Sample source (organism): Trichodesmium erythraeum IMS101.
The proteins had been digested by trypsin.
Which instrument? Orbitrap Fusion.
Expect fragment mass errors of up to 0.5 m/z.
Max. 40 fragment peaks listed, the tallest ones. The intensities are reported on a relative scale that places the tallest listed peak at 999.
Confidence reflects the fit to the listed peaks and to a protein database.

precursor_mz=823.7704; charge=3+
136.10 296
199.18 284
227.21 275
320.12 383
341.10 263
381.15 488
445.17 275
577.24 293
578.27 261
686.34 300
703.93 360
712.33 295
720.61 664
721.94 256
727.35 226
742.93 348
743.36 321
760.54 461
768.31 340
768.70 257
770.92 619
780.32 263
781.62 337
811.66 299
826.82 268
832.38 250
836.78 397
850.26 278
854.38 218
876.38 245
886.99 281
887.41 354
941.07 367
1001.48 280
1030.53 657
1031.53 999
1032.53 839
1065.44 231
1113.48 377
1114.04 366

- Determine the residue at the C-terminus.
  Lysine, written K.

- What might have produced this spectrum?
  #1 DQPQDITIIRDQIEINPVYAK, probability 99%

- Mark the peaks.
  imm. Y 136.10
b2-NH3 227.21
b3 341.10
y3 381.15
y5 577.24
b12 2+ 712.33
y19 3+ 742.93
b13 2+ 768.70
b7-H2O or y13 2+ 780.32
y14 2+ 836.78
y15 2+ 887.41
y17 2+ 1001.48
y18 2+ 1065.44
y19 2+ 1113.48

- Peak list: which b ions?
  b3, b12 and b13.